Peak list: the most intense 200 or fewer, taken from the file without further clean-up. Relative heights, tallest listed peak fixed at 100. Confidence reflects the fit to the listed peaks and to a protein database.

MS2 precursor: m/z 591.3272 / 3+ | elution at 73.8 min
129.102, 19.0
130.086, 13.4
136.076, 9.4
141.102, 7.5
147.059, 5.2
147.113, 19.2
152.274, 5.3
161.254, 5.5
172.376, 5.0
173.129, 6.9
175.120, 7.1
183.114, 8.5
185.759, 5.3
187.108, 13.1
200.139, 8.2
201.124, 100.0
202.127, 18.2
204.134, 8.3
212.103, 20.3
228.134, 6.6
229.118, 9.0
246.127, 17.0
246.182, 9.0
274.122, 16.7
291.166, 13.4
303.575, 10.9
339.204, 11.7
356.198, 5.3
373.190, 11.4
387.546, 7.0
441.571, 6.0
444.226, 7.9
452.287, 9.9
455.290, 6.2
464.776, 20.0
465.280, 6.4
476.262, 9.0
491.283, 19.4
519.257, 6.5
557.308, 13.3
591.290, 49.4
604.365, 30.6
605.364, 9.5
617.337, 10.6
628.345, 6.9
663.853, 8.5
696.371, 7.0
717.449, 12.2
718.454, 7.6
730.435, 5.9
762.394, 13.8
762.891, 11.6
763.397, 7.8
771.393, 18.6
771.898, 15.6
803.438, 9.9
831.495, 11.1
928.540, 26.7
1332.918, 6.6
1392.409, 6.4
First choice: C[+71.0371]VVALATDPNILSLSGK
How sure: very high, 99%
Formula: C77H134N20O25S; Calculated monoisotopic mass: 1770.9550 Da; Error: +2.7 ppm; Share of listed intensity explained: 61%; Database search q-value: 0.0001; Protein match: Dehydrogenase/reductase (SDR family) member 1 (DHRS1, Q2KIS4); Position in protein: 234-250; Organism: Bos taurus; Measured neutral mass: 1770.960 Da
Labelled peaks: {"129.102": "y1-H2O", "130.086": "y1-NH3", "147.059": "a1", "147.113": "y1", "173.129": "internal LS-CO", "183.114": "internal LS-H2O", "187.108": "y2-NH3", "200.139": "internal NI-CO", "201.124": "internal LS", "202.127": "internal LS isotope", "204.134": "y2", "212.103": "internal PN", "228.134": "internal NI", "246.127": "a2", "274.122": "b2", "291.166": "y3", "373.190": "b3", "444.226": "b4", "464.776": "y9 2+", "465.280": "y9 2+ isotope", "491.283": "y5", "557.308": "b5", "604.365": "y6", "605.364": "y6 isotope", "628.345": "b6", "717.449": "y7", "718.454": "y7 isotope", "831.495": "y8", "928.540": "y9"}

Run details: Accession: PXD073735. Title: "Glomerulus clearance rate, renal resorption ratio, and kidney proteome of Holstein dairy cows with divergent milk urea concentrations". Species sampled: Bos taurus. Experimental condition: strain: German Holstein; material: kidney cortex and medulla; medium: total mixed ration, 15% crude protein. Protease for the digest: trypsin. The experiment used Q Exactive HF as its mass spectrometer.